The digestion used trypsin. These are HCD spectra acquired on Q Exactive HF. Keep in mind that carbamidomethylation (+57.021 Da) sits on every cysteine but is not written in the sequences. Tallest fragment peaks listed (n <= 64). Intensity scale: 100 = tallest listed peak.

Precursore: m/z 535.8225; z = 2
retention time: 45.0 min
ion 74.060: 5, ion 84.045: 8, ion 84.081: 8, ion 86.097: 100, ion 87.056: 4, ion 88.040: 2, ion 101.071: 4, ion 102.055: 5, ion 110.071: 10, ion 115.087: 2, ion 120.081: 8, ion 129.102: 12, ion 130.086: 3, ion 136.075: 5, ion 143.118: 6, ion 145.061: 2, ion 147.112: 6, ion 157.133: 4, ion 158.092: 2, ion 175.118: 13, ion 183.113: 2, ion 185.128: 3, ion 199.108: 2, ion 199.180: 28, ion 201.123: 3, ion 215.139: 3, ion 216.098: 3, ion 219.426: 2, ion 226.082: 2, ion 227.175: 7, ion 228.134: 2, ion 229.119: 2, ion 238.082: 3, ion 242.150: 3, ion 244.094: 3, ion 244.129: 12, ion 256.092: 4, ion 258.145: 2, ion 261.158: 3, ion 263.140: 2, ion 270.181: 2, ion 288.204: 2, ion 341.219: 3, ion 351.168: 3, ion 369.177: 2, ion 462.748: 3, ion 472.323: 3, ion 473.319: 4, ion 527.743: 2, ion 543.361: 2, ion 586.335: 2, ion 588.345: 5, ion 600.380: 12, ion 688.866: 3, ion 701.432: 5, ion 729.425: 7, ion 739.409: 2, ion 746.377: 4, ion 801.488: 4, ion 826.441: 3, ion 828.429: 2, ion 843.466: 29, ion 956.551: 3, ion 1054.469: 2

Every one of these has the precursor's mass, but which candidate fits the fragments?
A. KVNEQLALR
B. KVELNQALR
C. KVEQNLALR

Option A, KVNEQLALR. Matches (b and y ions) = 6 for A, 3 for B and 4 for C.

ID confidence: 95%
What each peak is: imm. E-H2O (84.05) | imm. K-NH3 (84.08) | imm. L/I (86.10) | imm. N (87.06) | imm. Q (101.07) | imm. E (102.06) | int(LA-CO) (157.13) | y_1-NH3 (158.09) | y_1 (175.12) | int(LA) (185.13) | int(NE-CO) (216.10) | int(NE-H2O) (226.08) | int(QL) (242.15) | int(NE) (244.09) | y_2 (288.20) | y_4 (472.32) | y_5 (600.38) | y_6 (729.43) | y_7-NH3 (826.44) | y_7 (843.47)